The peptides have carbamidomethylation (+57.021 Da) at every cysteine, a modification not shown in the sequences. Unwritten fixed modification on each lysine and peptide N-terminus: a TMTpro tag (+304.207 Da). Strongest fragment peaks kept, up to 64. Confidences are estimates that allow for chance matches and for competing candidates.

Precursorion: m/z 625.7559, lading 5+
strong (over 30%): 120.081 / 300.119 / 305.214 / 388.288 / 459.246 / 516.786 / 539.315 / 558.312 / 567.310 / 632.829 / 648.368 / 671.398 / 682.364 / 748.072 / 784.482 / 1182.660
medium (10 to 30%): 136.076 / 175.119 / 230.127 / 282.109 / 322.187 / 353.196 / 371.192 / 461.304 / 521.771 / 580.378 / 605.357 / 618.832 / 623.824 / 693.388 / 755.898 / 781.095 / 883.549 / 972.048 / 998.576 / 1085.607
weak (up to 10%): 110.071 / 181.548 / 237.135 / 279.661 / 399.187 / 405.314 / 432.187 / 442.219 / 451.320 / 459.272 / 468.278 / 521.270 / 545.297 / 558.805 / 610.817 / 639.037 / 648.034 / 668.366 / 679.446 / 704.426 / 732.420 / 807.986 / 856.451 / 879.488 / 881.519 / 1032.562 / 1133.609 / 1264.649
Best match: REDIVDTMVFKPSDVLLVHFR
Match probability: 0.99
Runners-up: none
Modified residues: only the fixed ones; Formula: C130[13C]14H232N32[15N]4O38S; Calculated monoisotopic mass: 3123.7400 Da; Mass error: +1.0 ppm; Residues the ladder does not order: R1-D3, I4-V5
Peak annotations:
ion	m/z
b(11)^3+	648.368
b(8)^2+	632.829
b(7)^2+	567.310
b(6)^2+	516.786
b(9)^2+	682.364
y(5)	671.398
intact tag	305.214
y(4)	558.312
y(10)	1182.660
b(14)^3+	748.072
y(3)	459.246
y(6)	784.482
F immonium	120.081
PSD internal	300.119
b(3)^2+	353.196
FK internal	580.378
b(10)^2+	755.898
b(11)^2+	972.048
b(8)-18^2+	623.824
y(9)	1085.607
y(7)	883.549
y(2)	322.187
y(1)	175.119
b(15)^3+	781.095
y(3)^2+	230.127
PSD-18 internal	282.109
y(8)	998.576
PSDV internal	399.187
y(3)-17	442.219
y(11)^2+	807.986
b(6)	1032.562
y(12)^2+	881.519
H immonium	110.071
b(5)^2+	459.272
KPSD internal	732.420
b(8)	1264.649
b(7)	1133.609
VFK internal	679.446
y(4)^2+	279.661
VH internal	237.135

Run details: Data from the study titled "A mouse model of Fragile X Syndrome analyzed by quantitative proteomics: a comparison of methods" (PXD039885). The sample analysed here came from Mus musculus. Proteins were subjected to digestion with trypsin. Mass spectrometer: Orbitrap Eclipse. Fragmentation method: HCD.